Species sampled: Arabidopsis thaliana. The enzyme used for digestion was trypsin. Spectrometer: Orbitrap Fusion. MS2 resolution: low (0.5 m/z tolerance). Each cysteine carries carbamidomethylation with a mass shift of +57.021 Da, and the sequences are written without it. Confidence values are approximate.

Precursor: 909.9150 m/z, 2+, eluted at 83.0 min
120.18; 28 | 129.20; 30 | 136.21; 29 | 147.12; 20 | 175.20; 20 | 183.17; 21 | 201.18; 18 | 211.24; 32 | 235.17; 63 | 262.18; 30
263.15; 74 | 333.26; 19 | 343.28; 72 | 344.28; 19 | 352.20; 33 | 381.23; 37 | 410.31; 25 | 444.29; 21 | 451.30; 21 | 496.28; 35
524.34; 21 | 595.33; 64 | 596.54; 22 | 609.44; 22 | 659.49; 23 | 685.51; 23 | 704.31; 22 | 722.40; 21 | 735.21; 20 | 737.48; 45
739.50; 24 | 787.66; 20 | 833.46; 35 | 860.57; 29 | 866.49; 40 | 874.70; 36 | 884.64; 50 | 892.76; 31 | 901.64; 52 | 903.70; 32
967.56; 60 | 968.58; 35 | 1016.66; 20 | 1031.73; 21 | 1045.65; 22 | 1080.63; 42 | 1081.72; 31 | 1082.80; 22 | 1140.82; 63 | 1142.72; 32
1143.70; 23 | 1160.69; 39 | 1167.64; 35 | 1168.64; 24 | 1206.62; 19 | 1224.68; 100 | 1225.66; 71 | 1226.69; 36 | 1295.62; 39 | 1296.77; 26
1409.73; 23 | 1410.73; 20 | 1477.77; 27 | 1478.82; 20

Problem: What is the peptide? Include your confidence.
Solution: DFFNAGSLTEQLDSM[+15.9949]K (0.99)

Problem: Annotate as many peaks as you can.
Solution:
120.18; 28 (imm. F) | 129.20; 30 (y1-H2O) | 136.21; 29 (?) | 147.12; 20 (y1) | 175.20; 20 (?) | 183.17; 21 (?) | 201.18; 18 (?) | 211.24; 32 (?) | 235.17; 63 (a2) | 262.18; 30 (?)
263.15; 74 (b2) | 333.26; 19 (?) | 343.28; 72 (?) | 344.28; 19 (?) | 352.20; 33 (?) | 381.23; 37 (y3) | 410.31; 25 (b3) | 444.29; 21 (?) | 451.30; 21 (?) | 496.28; 35 (y4)
524.34; 21 (b4) | 595.33; 64 (b5) | 596.54; 22 (?) | 609.44; 22 (y5) | 659.49; 23 (?) | 685.51; 23 (?) | 704.31; 22 (?) | 722.40; 21 (b7-NH3) | 735.21; 20 (?) | 737.48; 45 (y6)
739.50; 24 (b7) | 787.66; 20 (?) | 833.46; 35 (?) | 860.57; 29 (?) | 866.49; 40 (y7) | 874.70; 36 (?) | 884.64; 50 (?) | 892.76; 31 (?) | 901.64; 52 (?) | 903.70; 32 (?)
967.56; 60 (y8) | 968.58; 35 (y8 13C) | 1016.66; 20 (?) | 1031.73; 21 (?) | 1045.65; 22 (?) | 1080.63; 42 (y9) | 1081.72; 31 (y9 13C) | 1082.80; 22 (?) | 1140.82; 63 (?) | 1142.72; 32 (?)
1143.70; 23 (?) | 1160.69; 39 (?) | 1167.64; 35 (y10) | 1168.64; 24 (y10 13C) | 1206.62; 19 (y11-H2O) | 1224.68; 100 (y11) | 1225.66; 71 (y11 13C) | 1226.69; 36 (?) | 1295.62; 39 (y12) | 1296.77; 26 (y12 13C)
1409.73; 23 (y13) | 1410.73; 20 (y13 13C) | 1477.77; 27 (?) | 1478.82; 20 (?)

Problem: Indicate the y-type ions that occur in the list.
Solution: y1, y3, y4, y5, y6, y7, y8, y9, y10, y11, y12 and y13.

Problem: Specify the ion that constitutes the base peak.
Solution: m/z 1224.68 is identified as y11, representing the last 11 residues (GSLTEQLDSMK), charge 1+.

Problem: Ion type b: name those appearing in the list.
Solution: b2, b3, b4, b5 and b7.

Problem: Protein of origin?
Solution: Phosphoglucan, water dikinase, chloroplastic (GWD3, Q6ZY51), residues 434 to 449; the same sequence is also encoded elsewhere (other genes: 4).